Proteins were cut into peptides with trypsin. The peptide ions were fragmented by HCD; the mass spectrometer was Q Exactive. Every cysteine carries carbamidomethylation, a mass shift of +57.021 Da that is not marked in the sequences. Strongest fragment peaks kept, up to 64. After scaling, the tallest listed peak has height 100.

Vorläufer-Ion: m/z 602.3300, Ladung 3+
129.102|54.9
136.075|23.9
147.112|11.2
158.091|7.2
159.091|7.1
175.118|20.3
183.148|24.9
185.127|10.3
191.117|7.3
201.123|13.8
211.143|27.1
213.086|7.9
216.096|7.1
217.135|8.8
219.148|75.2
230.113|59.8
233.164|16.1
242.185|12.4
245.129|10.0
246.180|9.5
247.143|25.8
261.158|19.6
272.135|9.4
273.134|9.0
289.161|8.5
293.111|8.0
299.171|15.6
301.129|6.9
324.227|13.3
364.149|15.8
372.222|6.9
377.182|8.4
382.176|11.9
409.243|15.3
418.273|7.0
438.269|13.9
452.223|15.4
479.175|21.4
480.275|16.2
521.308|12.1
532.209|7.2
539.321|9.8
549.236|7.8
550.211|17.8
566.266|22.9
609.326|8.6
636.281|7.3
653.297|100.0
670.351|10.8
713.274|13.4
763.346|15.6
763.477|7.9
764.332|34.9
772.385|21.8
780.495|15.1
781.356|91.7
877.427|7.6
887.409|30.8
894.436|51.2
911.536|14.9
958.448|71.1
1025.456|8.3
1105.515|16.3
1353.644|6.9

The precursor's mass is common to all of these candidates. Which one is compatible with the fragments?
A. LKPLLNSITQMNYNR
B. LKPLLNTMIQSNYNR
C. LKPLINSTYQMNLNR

Selected: B, LKPLLNTMIQSNYNR.

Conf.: 0.98
What each peak is: 136.08: Imm-Y, 158.09: y1-NH3, 175.12: y1, 242.19: b2, 272.14: y2-NH3, 289.16: y2, 324.23: int PLL, 382.18: y6-H2O^2, 438.27: int PLLN, 452.22: y3, 549.24: y4-NH3, 566.27: y4, 653.30: y5, 763.35: y6-H2O, 764.33: y6-NH3, 780.50: b7, 781.36: y6, 894.44: y7, 911.54: b8, 1353.64: y11